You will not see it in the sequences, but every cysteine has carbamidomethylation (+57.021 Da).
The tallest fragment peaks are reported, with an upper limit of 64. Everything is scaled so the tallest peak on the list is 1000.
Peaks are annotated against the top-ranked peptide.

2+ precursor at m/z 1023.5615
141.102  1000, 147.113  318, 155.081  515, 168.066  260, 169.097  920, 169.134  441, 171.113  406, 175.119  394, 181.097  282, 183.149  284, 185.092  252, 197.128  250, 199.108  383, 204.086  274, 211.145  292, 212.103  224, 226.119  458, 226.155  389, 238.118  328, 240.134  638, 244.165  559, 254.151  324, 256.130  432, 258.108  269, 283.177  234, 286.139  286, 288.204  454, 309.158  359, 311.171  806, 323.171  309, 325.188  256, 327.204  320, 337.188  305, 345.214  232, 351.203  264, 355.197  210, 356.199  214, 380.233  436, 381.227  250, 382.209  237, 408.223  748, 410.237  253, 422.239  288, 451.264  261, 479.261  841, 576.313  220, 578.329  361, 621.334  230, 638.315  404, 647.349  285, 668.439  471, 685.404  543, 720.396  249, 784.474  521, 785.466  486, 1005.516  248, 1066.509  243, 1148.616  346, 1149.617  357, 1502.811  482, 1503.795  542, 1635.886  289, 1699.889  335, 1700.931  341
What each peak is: 147.113 (y1 +K), 244.165 (y2 +P), 345.214 (y3 +T), 668.439 (y6 +PLL), 169.097 (b2 +AP), 323.171 (b4 +PG), 422.239 (b5 +V), 638.315 (b7 +SE), 1066.509 (b11), 226.155 (y2-H2O), 327.204 (y3-H2O), 141.102 (a2), 254.151 (int(PGV)), 351.203 (int(PPGV)), 410.237 (int(ALQP))
Call: APPGVSEAEEVALQPLLTPK - 0.90
Modifications: none
Elemental formula: C92H152N22O30
Calculated monoisotopic mass: 2045.1045 Da
Intensity explained: 26%
Cleavages seen: 9 of 19
From protein: Palmitoyltransferase (ZDHHC5, A0ABI7ZUY7)
Residues: 682-701

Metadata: The sample analysed here came from Felis catus. Experimental condition: material: brain tissue; health: healthy. Cleaved with trypsin. Which instrument and fragmentation? Q Exactive HF and HCD.